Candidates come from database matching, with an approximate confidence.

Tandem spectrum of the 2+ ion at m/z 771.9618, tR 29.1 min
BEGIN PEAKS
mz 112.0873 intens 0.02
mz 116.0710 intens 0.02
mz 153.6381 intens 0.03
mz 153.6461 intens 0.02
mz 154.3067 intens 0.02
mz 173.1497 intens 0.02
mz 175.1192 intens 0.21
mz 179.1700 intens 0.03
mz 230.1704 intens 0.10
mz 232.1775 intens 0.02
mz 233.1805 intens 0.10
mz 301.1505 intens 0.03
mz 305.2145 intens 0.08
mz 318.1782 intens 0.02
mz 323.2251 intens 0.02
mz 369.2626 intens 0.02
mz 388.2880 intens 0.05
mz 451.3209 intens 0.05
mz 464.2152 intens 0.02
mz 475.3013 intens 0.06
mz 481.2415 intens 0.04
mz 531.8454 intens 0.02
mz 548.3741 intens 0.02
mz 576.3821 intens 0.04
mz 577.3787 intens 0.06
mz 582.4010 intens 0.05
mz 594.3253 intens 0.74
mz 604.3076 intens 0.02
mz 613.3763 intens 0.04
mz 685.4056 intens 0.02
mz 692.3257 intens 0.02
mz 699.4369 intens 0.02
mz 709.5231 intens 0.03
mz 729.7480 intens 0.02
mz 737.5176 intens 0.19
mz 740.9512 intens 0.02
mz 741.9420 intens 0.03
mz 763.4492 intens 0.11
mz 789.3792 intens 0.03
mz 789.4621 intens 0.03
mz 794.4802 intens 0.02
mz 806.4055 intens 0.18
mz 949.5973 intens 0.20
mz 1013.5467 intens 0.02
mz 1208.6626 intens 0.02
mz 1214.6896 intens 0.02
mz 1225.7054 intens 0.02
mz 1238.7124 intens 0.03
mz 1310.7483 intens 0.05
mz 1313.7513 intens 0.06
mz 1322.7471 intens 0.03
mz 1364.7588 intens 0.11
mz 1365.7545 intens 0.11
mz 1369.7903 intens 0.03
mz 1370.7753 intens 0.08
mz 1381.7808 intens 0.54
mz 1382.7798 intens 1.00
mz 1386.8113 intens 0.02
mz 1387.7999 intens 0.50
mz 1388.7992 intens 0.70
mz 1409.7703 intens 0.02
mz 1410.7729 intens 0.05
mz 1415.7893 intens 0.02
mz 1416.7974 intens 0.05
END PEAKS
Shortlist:
  (tmtpro)-K(tmtpro)PDIYE(me)R	90%
Modifications: a TMTpro tag on the N-terminus, a TMTpro tag on K1 and methylation on E6 | Error: +1.8 ppm | Matched intensity: 31% | Cleavages seen: 5 of 6 | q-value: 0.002 | Taxon: Homo sapiens | Residues the ladder does not order: P2-D3
Peak identities: y4 (594.3253), y1 (175.1192), b3 (949.5973), b1 (737.5176), y6 (806.4055), p-NH3^2 (763.4492), whole tag (305.2145), y3 (481.2415), b5^2 (613.3763), a1 (709.5231), y2-NH3 (301.1505), y6-NH3 (789.3792), y2 (318.1782), y3-NH3 (464.2152), imm R-NH3 (112.0873), y5-NH3 (692.3257), b4^2 (531.8454)

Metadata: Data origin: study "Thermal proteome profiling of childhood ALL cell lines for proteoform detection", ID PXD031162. Sample: Homo sapiens. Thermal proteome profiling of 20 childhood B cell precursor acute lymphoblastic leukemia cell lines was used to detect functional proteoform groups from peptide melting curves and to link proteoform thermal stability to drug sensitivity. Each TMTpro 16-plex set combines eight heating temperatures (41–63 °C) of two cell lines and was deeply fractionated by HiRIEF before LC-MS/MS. The sample: material: cells; health: childhood B cell precursor acute lymphoblastic leukemia; extract: soluble protein after heat treatment; fraction: 56. The proteins had been digested by trypsin. Instrument: Q Exactive HF; fragmentation: HCD.